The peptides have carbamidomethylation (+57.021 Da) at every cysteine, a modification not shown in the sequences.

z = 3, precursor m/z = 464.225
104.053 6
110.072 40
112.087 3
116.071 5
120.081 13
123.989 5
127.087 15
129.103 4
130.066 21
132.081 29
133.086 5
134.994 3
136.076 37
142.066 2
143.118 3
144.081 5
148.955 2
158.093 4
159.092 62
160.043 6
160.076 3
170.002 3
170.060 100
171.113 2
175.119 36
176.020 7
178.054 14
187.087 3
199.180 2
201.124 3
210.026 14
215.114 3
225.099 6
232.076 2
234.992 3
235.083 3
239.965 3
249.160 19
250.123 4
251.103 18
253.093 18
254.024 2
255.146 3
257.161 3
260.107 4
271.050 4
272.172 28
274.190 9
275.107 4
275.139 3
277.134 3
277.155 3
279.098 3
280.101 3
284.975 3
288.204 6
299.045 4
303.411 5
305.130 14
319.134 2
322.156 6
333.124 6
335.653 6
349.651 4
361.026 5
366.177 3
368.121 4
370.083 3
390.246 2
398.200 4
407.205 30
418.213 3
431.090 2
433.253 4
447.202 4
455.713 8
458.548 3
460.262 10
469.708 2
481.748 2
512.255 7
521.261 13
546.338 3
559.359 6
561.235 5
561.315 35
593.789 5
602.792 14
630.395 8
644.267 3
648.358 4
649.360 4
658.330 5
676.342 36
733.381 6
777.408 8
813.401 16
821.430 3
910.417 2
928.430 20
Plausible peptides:
  WYLDHDTWVR - very strong
PTMs: none; Elemental formula: C66H87N17O17; Matched intensity: 47%; Bond coverage: 8 of 9; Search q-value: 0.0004; Neutral mass: 1389.653 Da
What each peak is: 110.072 immonium H, 112.087 immonium R-NH3, 136.076 immonium Y, 158.093 y1-NH3, 159.092 immonium W, 175.119 y1, 225.099 internal-DH-CO, 249.160 internal-YL-CO, 253.093 internal-DH, 257.161 y2-NH3, 274.190 y2, 277.155 internal-YL, 322.156 a2, 366.177 internal-LDH, 368.121 internal-DHD, 398.200 y6-H2O²⁺, 407.205 y6²⁺, 455.713 y7-H2O²⁺, 458.548 precursor-NH3³⁺, 512.255 y8-H2O²⁺, 521.261 y8²⁺, 561.315 y4, 593.789 y9-H2O²⁺, 602.792 y9²⁺, 658.330 y5-H2O, 676.342 y5, 813.401 y6, 910.417 y7-H2O, 928.430 y7

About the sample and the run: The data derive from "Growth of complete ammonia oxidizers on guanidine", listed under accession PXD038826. Species: Candidatus Nitrospira inopinata. Proteins were subjected to digestion with trypsin. Spectra from Q Exactive HF, fragmentation method HCD.